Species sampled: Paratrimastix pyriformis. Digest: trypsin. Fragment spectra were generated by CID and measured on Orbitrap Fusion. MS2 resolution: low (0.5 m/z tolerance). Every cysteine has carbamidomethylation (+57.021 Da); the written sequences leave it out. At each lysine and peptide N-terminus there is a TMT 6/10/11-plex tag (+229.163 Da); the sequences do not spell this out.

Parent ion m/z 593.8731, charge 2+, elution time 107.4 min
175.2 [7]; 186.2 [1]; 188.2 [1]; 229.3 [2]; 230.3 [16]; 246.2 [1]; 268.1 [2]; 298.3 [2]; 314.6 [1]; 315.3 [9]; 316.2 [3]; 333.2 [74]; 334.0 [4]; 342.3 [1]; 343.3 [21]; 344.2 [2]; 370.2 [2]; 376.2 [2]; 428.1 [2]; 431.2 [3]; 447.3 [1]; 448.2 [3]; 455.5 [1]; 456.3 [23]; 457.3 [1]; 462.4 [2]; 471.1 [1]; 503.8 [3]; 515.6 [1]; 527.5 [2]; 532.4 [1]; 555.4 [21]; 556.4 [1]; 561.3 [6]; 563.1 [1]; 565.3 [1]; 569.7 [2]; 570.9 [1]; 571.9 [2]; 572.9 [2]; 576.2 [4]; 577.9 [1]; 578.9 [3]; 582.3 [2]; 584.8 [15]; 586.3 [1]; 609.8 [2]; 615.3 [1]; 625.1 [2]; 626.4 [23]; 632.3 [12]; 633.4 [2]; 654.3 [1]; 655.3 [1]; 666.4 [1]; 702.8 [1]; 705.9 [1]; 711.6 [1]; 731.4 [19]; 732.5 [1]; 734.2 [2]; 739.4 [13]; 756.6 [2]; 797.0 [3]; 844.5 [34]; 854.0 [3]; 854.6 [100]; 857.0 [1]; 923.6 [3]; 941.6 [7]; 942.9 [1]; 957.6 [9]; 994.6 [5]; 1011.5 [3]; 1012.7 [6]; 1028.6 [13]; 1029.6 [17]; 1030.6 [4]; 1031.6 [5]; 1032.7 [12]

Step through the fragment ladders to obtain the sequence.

Precursor m/z 593.8731 at 2+ works out to 1185.732 Da neutral mass.

We read the y series from the C-terminus, starting from water plus a proton (19.018):
y1 175.2: +156.2 = R
y3 333.2: +158.0 = a gap, perhaps A + S, or G + T
y4 448.2: +115.0 = D
y5 561.3: +113.1 = L/I
y6 632.3: +71.0 = A
y7 731.4: +99.1 = V
y8 844.5: +113.1 = L/I
Spacing between the final y ion and MH+: 342.2 = L/I with the terminal +229.16

Start at 1.007 (a proton) and follow the b series from the N-terminus:
b1 343.3: +342.3 = L/I with the terminal +229.16
b2 456.3: +113.0 = L/I
b3 555.4: +99.1 = V
b4 626.4: +71.0 = A
b5 739.4: +113.0 = L/I
b6 854.6: +115.2 = D
b7 941.6: +87.0 = S
b8 1012.7: +71.1 = A
Subtracting water and the last b ion from MH+: 156.0 = R

Calculated mass 1185.728 Da; matched peptide LLVALDSAR. The mass differences alone cannot distinguish L from I.

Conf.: high, 99%
Annotated peaks:
b6	854.6
y3	333.2
y8	844.5
b2	456.3
b4	626.4
b1	343.3
b3	555.4
y7	731.4
precursor-H2O++	584.8
b5	739.4
y6	632.3
a1	315.3
y1	175.2
b7	941.6
b8	1012.7
y5	561.3
b8-H2O	994.6
y4	448.2
b7-H2O	923.6
y4-NH3	431.2
a3	527.5
y6 isotope	633.4
y7 isotope	732.5
b3 isotope	556.4
b2 isotope	457.3